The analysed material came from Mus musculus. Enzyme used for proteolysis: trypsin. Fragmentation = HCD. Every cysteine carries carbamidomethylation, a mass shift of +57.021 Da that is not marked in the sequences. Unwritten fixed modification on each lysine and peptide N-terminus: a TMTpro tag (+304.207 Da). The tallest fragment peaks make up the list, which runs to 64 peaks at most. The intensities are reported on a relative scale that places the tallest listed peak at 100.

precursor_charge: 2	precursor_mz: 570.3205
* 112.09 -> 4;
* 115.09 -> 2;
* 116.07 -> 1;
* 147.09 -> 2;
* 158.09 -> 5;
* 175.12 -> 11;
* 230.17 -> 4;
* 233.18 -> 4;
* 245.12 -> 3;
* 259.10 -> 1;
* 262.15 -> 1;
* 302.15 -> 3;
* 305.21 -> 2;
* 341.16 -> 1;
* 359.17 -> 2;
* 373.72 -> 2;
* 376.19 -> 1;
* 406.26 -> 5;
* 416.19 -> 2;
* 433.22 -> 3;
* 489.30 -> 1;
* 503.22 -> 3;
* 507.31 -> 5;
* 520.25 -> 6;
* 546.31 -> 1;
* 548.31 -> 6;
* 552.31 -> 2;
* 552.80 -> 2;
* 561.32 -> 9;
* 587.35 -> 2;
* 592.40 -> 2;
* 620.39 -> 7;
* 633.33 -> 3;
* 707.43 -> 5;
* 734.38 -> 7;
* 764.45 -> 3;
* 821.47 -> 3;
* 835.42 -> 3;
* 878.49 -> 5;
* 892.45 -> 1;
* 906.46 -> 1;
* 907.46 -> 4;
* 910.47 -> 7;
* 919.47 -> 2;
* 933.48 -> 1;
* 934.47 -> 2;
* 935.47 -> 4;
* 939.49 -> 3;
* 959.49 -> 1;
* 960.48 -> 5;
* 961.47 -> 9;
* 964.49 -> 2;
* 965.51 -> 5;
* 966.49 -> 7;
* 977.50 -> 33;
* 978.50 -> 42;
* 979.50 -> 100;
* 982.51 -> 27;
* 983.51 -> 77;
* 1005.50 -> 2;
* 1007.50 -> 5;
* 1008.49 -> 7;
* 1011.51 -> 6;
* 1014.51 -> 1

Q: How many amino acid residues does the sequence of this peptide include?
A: The peptide has 9 residues.

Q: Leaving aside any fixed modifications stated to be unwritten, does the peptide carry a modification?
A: Negative.

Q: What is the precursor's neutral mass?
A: It comes to 1138.626 Da, via (m/z − 1.00728) × 2.

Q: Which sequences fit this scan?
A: TTISGGGSR, 0.99

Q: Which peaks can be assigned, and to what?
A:
m/z 112.09: R-NH3 immonium
m/z 158.09: y1-NH3
m/z 175.12: y1
m/z 245.12: y2-NH3
m/z 259.10: internal SGGG
m/z 262.15: y2
m/z 302.15: y3-NH3
m/z 305.21: whole tag
m/z 359.17: y4-NH3
m/z 376.19: y4
m/z 406.26: b1
m/z 416.19: y5-NH3
m/z 433.22: y5
m/z 489.30: b2-H2O
m/z 503.22: y6-NH3
m/z 507.31: b2
m/z 520.25: y6
m/z 561.32: prec-H2O++
m/z 592.40: a3
m/z 620.39: b3
m/z 633.33: y7
m/z 707.43: b4
m/z 734.38: y8
m/z 764.45: b5
m/z 821.47: b6
m/z 878.49: b7

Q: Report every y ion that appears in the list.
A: y1, y2, y4, y5, y6, y7 and y8.

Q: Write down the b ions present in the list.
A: b1, b2, b3, b4, b5, b6 and b7.

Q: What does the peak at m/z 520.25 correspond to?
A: At m/z 520.25 the ion is y6, which denotes the last 6 residues (SGGGSR), charge 1+.

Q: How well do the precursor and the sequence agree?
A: The m/z calculates to 570.3206, so the error is -0.2 ppm.